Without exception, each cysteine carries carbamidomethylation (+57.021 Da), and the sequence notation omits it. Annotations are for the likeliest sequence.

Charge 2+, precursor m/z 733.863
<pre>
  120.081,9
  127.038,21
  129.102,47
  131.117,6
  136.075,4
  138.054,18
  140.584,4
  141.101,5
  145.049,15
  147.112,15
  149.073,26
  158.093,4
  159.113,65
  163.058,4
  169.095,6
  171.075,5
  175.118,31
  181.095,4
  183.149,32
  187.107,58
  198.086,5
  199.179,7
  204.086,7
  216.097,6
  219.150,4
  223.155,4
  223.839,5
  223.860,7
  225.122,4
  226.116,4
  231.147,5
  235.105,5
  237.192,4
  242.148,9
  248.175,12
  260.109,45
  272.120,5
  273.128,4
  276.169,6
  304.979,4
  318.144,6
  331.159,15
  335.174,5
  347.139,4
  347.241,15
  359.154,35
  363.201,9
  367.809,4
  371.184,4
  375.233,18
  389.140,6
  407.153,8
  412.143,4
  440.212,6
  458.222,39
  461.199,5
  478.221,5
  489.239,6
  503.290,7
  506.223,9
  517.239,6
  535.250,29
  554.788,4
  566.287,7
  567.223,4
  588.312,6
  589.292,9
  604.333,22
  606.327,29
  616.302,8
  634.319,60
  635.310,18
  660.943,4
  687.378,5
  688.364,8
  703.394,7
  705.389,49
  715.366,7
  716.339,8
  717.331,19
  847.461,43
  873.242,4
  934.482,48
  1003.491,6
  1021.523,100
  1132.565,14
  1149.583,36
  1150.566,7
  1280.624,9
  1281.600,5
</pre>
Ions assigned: y1-NH3 (158.093); a2 (159.113); b2-H2O (169.095); y1 (175.118); b2 (187.107); b3 (318.144); int. SGSV (331.159); int. MQS (347.139); y3 (375.233); y4 (503.290); y11-H2O²⁺ (566.287); y5 (604.333); y6 (703.394); y8 (847.461); y9 (934.482); y10-H2O (1003.491); y10 (1021.523); y11-NH3 (1132.565); y11 (1149.583); y12 (1280.624)
Peptide candidates:
* SVMQSSGSVTQSLR - very high, 99%
Mods: none
Formula: C58H103N19O23S
Calculated monoisotopic mass: 1465.7195 Da
Matched intensity: 38%
Cleavages seen: 10 of 13
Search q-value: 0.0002
Source protein: SUMO-interacting motif-containing protein 1 (Simc1, E9Q6E9)
Species: Mus musculus
Order not shown by the fragments: S1-V2, G7-S8, S12-L13

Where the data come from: The biological material was derived from Mus musculus. Experimental condition: material: male germ cells; fraction: fraction 4. The proteins underwent trypsin digestion. Tandem mass spectra were obtained on Q Exactive HF by means of HCD fragmentation.